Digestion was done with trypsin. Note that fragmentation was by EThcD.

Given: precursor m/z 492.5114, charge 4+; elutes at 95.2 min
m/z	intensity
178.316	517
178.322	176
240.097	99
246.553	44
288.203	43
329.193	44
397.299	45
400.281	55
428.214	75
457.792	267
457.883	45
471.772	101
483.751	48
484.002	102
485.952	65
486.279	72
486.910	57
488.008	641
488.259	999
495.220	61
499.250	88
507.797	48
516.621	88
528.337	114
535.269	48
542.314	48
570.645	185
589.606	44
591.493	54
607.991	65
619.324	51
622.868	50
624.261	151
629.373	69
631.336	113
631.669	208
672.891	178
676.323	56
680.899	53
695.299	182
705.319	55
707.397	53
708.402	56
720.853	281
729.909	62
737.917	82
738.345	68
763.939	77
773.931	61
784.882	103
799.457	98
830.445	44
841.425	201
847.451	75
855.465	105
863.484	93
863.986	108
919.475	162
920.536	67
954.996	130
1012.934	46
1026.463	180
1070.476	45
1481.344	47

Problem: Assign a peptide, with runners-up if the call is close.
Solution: EQYGEAFLDKIEQIRK (prob. 99%)

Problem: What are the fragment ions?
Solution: 488.259 -> precursor-NH3(4+) | 488.008 -> precursor-H2O(4+) | 720.853 -> c12(2+) | 457.792 -> y7(2+) | 841.425 -> c14(2+) | 570.645 -> y14(3+) | 695.299 -> c6 | 672.891 -> z11(2+) | 919.475 -> c15(2+) | 624.261 -> c5 | 528.337 -> z4 | 855.465 -> y14(2+) | 784.882 -> c13(2+) | 240.097 -> b2-H2O | 847.451 -> z14(2+) | 607.991 -> z15(3+) | 495.220 -> c4 | 773.931 -> y13(2+) | 400.281 -> z3 | 680.899 -> y11(2+) | 1070.476 -> c9 | 329.193 -> z5(2+) | 288.203 -> z2+H

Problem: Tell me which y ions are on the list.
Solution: y7, y11, y13 and y14.

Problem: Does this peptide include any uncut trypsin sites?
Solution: Cleavage did not occur after K10 and R15; the total is 2.